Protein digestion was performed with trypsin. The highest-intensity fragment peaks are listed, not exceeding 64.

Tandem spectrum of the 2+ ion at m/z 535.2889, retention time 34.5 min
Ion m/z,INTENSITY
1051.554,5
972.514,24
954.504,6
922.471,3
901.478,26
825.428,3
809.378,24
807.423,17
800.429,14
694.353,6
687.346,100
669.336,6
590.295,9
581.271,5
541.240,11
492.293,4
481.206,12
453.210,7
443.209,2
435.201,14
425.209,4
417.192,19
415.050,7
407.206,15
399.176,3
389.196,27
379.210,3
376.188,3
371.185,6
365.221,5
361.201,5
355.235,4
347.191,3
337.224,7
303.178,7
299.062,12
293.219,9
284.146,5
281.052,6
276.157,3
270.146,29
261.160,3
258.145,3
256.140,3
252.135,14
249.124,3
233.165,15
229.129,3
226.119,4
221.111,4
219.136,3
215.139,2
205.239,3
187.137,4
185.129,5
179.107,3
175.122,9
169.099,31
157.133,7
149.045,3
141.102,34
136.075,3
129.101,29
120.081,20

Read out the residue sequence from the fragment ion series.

A neutral mass of 1068.563 Da follows from the precursor at m/z 535.2889 with charge 2+.

y series, C-terminal residue first, counted from water plus a proton (19.018):
y2 276.157: +257.139 = a gap that fits E + K, or R + T (order open)
y3 347.191: +71.034 = A
y5 590.295: +243.104 = a gap that fits D + K, or D + Q, or E + N, or G + W (order open)
y6 687.346: +97.051 = P
y7 800.429: +113.083 = L/I
y8 901.478: +101.049 = T
y9 972.514: +71.036 = A
Gap from the last y ion to MH+: 97.06 = P

The b ladder begins at 1.007 (a proton) and is read from the N-terminus:
b2 169.099: +168.092 = a gap that fits A + P (order open)
b3 270.146: +101.047 = T

Together the steps give PATLP<gap 243.104>A<gap 257.139>, with each open stretch written as its mass. Each L may be isoleucine.

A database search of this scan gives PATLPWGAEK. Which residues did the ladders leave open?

243.104 Da is WG, whose residues add up to 243.101.
257.139 Da is EK, whose residues add up to 257.138.
Calculated mass 1068.560 Da; observed 1068.563 Da.

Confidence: very strong, 99%
Peak labels: 276.157 is y(2) +EK, 347.191 is y(3) +A, 590.295 is y(5) +WG, 687.346 is y(6) +P, 800.429 is y(7) +L, 901.478 is y(8) +T, 972.514 is y(9) +A, 169.099 is b(2) +PA, 270.146 is b(3) +T, 129.101 is y(1)-H2O, 258.145 is y(2)-H2O, 669.336 is y(6)-H2O, 954.504 is y(9)-H2O, 252.135 is b(3)-H2O, 365.221 is b(4)-H2O, 141.102 is a(2), 215.139 is int. TL, 541.240 is int. PWGAE